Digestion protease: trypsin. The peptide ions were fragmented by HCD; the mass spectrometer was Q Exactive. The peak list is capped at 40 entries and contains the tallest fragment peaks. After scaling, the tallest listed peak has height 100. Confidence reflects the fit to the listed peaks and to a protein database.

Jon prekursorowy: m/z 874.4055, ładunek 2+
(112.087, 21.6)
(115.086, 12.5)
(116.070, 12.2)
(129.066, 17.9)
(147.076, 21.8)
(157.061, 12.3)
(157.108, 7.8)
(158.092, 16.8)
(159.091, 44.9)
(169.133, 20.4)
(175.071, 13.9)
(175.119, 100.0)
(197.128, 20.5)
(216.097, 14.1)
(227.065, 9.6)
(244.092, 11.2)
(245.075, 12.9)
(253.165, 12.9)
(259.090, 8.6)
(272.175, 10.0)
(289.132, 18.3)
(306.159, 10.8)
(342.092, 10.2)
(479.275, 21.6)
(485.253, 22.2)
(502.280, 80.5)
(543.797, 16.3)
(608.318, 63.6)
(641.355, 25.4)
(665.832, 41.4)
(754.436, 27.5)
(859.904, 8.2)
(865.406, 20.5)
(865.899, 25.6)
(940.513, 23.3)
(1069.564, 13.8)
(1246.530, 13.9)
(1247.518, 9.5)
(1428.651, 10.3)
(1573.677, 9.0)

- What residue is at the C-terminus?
  It is arginine (R).

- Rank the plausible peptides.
  SSQDDEEWLRPVMR - very strong, 99%

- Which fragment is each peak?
  175.119 y1 | 502.280 y4 | 608.318 y9^2 | 159.091 W immonium | 665.832 y10^2 | 754.436 y6-17 | 865.899 prec-17^2 | 641.355 y5-17 | 940.513 y7-17 | 485.253 y4-17 | 147.076 a2 | 112.087 R-17 immonium | 479.275 y7^2 | 197.128 int(PV) | 865.406 prec-18^2 | 169.133 int(PV-28) | 289.132 y2-17 | 158.092 y1-17 | 543.797 y8^2 | 216.097 int(SQ) | 1246.530 b10 | 175.071 b2 | 1069.564 y8-17 | 245.075 int(DE) | 157.061 b2-18 | 244.092 int(QD) | 306.159 y2 | 1428.651 y11-17 | 227.065 int(DE-18) | 259.090 int(EE) | 157.108 y1-18

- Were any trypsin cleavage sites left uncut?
  None.

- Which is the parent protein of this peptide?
  SWI/SNF complex subunit SMARCC1 (SMARCC1, Q92922), residues 211 to 224.

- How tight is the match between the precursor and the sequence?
  We calculate m/z 874.4070, so the error is -1.8 ppm.